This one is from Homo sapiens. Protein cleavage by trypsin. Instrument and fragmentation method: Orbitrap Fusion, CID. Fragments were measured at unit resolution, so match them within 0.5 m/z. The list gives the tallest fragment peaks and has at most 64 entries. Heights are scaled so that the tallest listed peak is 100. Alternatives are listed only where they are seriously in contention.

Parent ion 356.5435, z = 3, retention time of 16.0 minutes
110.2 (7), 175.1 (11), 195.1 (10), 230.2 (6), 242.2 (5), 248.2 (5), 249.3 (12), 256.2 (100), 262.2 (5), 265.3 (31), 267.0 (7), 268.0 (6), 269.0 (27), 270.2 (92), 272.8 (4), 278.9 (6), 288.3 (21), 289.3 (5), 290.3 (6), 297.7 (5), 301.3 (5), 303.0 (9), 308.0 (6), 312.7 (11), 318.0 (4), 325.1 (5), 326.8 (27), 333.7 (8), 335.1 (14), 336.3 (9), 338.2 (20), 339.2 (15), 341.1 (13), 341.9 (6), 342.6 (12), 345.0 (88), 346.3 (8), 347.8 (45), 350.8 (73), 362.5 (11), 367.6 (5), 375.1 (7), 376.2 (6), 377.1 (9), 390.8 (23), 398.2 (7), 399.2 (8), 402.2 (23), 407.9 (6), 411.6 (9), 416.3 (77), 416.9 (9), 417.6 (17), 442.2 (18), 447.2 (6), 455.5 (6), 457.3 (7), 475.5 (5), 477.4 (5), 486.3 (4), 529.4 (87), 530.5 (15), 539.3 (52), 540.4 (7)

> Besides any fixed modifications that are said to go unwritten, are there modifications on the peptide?
Yes. Reportable: a TMT 6/10/11-plex tag on the N-terminus.

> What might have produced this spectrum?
{"(tmt)-DGHLQLR": "very high"}

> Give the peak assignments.
y1 = 175.1, y4^2 = 265.3, y2-18 or b3^2 = 270.2, y2 = 288.3, b4^2 = 326.8, y5^2 = 333.7, precursor-18^3 = 350.8, y6^2 = 362.5, b5^2 = 390.8, y3-18 = 398.2, y3-17 = 399.2, b2 = 402.2, y3 = 416.3, y4 = 529.4, y4 isotope = 530.5, b3 = 539.3, b3 isotope = 540.4

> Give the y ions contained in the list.
y1, y2, y3, y4, y5 and y6.

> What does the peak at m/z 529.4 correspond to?
m/z: 529.4 | Ion: y4 | Description: the last 4 residues (LQLR), charge 1+